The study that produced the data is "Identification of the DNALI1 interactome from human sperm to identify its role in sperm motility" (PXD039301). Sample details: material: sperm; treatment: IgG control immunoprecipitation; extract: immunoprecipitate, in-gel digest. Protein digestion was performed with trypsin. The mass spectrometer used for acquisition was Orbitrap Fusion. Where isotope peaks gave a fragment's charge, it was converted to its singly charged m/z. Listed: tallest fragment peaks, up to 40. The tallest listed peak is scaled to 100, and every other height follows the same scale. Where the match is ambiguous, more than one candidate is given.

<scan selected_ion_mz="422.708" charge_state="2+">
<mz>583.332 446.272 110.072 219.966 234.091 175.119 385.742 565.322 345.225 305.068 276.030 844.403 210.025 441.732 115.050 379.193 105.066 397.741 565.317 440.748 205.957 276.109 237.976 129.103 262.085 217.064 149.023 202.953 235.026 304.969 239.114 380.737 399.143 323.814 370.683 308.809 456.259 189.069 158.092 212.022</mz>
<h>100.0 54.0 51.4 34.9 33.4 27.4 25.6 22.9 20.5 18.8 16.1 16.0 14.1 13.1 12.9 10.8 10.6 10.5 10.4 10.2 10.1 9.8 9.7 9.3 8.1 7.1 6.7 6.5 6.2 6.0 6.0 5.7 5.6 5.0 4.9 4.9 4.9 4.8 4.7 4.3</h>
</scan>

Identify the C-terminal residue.
Arginine, R.

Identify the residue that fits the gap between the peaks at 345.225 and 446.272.
For a gap of 101.047, the match is threonine (T), with residue mass 101.048.

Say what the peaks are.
{"y1": 175.119, "y3": 345.225, "y4": 446.272, "y5": 583.332, "y6 2+": 379.193, "b2": 262.085, "b3": 399.143, "y1-NH3": 158.092, "y5-H2O": 565.322, "y6-NH3 2+": 370.683, "a2": 234.091, "internal-HT": 239.114, "Imm-H": 110.072}

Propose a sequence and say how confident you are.
SC(pam)HTGLR
Estimated probability: 90%

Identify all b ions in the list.
b2 and b3.